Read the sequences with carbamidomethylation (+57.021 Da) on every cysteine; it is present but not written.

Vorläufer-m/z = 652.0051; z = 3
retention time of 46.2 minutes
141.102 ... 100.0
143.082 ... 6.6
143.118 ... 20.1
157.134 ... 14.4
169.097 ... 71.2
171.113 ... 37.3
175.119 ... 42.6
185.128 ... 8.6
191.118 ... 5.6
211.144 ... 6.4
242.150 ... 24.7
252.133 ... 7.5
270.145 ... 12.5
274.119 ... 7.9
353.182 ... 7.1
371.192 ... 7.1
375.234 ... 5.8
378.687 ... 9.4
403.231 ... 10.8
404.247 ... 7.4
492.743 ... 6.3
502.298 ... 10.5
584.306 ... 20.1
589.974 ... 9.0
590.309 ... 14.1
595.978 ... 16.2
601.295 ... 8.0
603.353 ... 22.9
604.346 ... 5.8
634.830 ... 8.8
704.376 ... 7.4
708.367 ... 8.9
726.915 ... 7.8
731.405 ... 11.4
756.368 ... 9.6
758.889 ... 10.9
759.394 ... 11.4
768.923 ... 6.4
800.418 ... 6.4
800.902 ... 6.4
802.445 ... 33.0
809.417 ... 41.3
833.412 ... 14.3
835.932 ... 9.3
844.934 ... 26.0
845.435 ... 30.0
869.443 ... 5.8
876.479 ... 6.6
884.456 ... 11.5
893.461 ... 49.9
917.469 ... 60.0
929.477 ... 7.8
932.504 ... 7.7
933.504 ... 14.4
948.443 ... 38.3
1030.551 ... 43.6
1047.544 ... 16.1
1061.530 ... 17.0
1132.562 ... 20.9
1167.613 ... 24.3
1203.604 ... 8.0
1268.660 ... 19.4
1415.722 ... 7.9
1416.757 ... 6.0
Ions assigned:
mz,ion
141.102,a2
169.097,b2
175.119,y1
252.133,internal PAT-H2O
270.145,internal PAT
371.192,internal PATT
403.231,y3
502.298,y4
584.306,y10^2
595.978,y16^3
603.353,y5
634.830,y11^2
708.367,y12^2
731.405,y6
758.889,y13^2
759.394,y13^2 13C
800.418,y14-H2O^2
800.902,y14-NH3^2
802.445,y7
809.417,y14^2
835.932,y15-H2O^2
844.934,y15^2
845.435,y15^2 13C
884.456,y16-H2O^2
893.461,y16^2
917.469,y8
1030.551,y9
1167.613,y10
1268.660,y11
1415.722,y12
Best match: PAPATTFTHLDAQTVLDR
Confidence: 99%
Calculated monoisotopic mass: 1952.9956 Da
Error: -1.1 ppm
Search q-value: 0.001
Protein match: ATP synthase subunit beta (atpD, Q0RDB4)
Position in protein: 326-343
Measured neutral mass: 1952.993 Da
Specificity: one end was not made by the enzyme
Residues whose order the peaks leave open: P1-A2, L16-D17

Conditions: Species: Frankia alni ACN14a. Sample details: strain: ACN14a. Proteins were cut into peptides with trypsin. Instrument for these spectra: Q Exactive.